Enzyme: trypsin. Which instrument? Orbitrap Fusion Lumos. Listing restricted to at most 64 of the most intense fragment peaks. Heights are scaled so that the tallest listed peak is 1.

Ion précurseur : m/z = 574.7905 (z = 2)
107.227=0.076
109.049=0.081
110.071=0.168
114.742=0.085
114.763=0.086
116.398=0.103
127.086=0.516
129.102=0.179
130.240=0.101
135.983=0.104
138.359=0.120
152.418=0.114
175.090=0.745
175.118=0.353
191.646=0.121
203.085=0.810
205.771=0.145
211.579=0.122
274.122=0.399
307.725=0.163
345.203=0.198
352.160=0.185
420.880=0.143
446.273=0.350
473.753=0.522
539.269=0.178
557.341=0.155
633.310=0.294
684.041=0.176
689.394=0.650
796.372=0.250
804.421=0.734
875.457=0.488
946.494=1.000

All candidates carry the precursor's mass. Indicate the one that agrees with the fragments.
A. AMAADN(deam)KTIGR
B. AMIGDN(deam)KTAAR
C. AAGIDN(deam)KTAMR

Answer: A, AMAADN(deam)KTIGR. Number of matched b and y ions: 12 for A, 5 for B and 2 for C.

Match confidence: 0.98
Peak assignments: 175.090 is a2+ | 175.118 is y1+ | 203.085 is b2+ | 274.122 is b3+ | 345.203 is y6++ | 352.160 is b7++ | 446.273 is y4+ | 473.753 is y9++ | 539.269 is y10++ | 557.341 is y5-NH3+ | 689.394 is y6+ | 804.421 is y7+ | 875.457 is y8+ | 946.494 is y9+